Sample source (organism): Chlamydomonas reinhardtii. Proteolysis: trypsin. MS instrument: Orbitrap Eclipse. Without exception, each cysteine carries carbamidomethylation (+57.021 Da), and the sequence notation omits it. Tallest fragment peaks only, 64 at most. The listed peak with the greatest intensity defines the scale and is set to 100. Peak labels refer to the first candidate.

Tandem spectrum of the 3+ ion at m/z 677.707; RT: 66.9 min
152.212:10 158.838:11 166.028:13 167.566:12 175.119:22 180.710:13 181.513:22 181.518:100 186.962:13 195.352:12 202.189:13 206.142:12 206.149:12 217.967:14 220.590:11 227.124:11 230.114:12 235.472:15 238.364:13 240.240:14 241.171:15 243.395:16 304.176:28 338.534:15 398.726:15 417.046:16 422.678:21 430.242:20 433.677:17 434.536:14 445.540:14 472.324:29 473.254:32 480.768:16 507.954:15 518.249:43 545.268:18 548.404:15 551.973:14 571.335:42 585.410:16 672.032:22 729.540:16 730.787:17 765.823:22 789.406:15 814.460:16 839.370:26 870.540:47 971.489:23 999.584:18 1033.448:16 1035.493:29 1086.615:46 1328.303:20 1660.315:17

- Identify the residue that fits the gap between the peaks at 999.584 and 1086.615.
  Gap of 87.031 observed, consistent with residue mass 87.032 for serine (S).

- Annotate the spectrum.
  175.119 is y_1; 304.176 is b_2; 398.726 is b_7-H2O++; 472.324 is y_4; 473.254 is b_8++; 571.335 is b_5; 585.410 is y_5; 672.032 is p-NH3+++; 814.460 is b_7; 870.540 is y_8; 999.584 is y_9; 1086.615 is y_10

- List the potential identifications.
  1) RFPGLKDMSEGDLIALIR - 99%

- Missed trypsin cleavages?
  2, on the C-terminal side of R1 and K6.

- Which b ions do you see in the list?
  b2, b5, b7 and b8.

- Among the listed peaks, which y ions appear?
  y1, y4, y5, y8, y9 and y10.

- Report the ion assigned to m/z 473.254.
  m/z 473.254 is assigned as b_8++, that is, the first 8 residues (RFPGLKDM), charge 2+.